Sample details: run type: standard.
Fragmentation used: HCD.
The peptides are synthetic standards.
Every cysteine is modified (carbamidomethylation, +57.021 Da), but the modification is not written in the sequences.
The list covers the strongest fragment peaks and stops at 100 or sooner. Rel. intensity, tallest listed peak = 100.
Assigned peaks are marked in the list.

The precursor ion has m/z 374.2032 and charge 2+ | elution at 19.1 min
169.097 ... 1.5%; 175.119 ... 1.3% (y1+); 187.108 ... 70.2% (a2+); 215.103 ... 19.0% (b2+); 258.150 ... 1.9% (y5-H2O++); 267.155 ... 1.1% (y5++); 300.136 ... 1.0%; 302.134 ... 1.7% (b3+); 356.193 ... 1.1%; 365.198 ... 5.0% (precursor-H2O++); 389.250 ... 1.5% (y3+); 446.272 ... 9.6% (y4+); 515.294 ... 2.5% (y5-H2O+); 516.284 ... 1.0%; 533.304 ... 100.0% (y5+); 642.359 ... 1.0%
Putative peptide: DVSGTLR
How sure: 95%
Monoisotopic mass: 746.3923 Da
Share of listed intensity explained: 97%
Neutral mass: 746.392 Da
Order taken from the database: D1-V2, T5-L6